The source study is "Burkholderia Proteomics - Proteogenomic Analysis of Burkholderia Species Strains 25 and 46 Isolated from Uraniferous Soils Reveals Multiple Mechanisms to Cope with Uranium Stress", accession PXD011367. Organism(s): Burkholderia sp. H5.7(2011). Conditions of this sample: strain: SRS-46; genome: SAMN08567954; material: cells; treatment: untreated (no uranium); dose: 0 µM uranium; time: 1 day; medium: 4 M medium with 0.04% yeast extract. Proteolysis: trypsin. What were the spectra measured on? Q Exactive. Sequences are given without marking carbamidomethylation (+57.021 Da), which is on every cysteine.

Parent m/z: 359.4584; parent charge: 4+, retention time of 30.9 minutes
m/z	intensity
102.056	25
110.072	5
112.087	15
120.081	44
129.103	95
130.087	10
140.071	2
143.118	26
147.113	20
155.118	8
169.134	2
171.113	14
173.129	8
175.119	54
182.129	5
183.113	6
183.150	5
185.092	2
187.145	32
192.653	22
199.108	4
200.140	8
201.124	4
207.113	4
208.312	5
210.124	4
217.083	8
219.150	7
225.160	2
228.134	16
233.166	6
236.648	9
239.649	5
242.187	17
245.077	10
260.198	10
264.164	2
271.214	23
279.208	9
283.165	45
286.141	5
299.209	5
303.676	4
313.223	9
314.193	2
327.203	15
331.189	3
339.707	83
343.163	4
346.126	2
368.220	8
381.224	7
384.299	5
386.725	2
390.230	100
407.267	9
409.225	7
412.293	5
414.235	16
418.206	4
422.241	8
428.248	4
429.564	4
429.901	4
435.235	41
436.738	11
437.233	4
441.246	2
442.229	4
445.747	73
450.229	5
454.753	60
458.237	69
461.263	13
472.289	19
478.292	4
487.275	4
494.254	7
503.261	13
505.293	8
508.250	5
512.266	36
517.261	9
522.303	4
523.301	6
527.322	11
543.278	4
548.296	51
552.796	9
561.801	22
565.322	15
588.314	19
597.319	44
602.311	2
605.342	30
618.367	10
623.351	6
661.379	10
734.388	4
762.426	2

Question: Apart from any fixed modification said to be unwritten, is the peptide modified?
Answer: No, none.

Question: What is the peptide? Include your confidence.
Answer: LKAVDETLSFRR (prob. 99%)

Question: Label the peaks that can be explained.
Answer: 102.056 immonium E, 112.087 immonium R-NH3, 120.081 immonium F, 143.118 int. AV-CO, 171.113 int. AV, 173.129 int. LS-CO, 175.119 y1, 183.113 int. LS-H2O, 200.140 int. KA, 201.124 int. LS, 217.083 int. DE-CO, 225.160 b2-NH3, 239.649 y3^2+, 242.187 b2, 245.077 int. DE, 264.164 b5^2+, 283.165 y4^2+, 286.141 int. AVD, 299.209 int. KAV, 313.223 b3, 314.193 y2-NH3, 331.189 y11^4+, 339.707 y5^2+, 346.126 int. DET, 381.224 y6-H2O^2+, 384.299 a4, 390.230 y6^2+, 412.293 b4, 414.235 int. KAVD, 441.246 y11^3+, 445.747 y7-H2O^2+, 454.753 y7^2+, 461.263 y3-NH3, 478.292 y3, 503.261 y8-H2O^2+, 512.266 y8^2+, 527.322 b5, 548.296 y4-NH3, 561.801 y9^2+, 565.322 y4, 588.314 y10-H2O^2+, 597.319 y10^2+, 661.379 y5-NH3, 762.426 y6-NH3